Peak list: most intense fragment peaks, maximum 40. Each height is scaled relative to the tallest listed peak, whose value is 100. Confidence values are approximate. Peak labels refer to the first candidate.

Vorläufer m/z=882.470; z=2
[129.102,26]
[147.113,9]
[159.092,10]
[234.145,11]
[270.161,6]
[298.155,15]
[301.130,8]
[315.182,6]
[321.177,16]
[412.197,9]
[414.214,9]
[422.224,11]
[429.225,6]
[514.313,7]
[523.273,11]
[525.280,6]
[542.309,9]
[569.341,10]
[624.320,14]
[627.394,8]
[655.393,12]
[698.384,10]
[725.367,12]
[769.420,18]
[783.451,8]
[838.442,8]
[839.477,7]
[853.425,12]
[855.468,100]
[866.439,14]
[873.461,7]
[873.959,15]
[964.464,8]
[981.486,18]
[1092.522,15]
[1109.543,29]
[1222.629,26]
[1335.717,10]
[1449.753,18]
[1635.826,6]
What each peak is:
y1: 147.113
y2: 234.145
y3: 321.177
y4: 422.224
y5: 523.273
y6: 624.320
y7: 725.367
y8: 853.425
y9: 981.486
y10: 1109.543
y11: 1222.629
y12: 1335.717
y13: 1449.753
y14: 1635.826
b2: 315.182
b3: 429.225
b4: 542.309
b5: 655.393
b6: 783.451
y1-H2O: 129.102
y9-NH3: 964.464
y10-NH3: 1092.522
b2-NH3: 298.155
b3-NH3: 412.197
b4-NH3: 525.280
a4: 514.313
a5: 627.394
p-H2O(2+): 873.461
p-NH3(2+): 873.959
internal-WN: 301.130
internal-WNL: 414.214
immonium W: 159.092
Best hit: KWNLLQQQTTTTSSK
Confidence: confident, 99%
Chemical formula: C76H126N22O26; Bonds covered: 14 of 14; Source protein: Keratin, type II cytoskeletal 4 (KRT4, P19013); Location: 168-182; Observed mass: 1762.925 Da; Residues the ladder does not order: none

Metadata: Material from Homo sapiens was analysed. Conditions of this sample: material: stimulated saliva; extract: LysC and trypsin digest; method: nano-LC C18 reversed phase, Q Exactive HF, top12 DDA HCD. The experiment used HCD for fragmentation.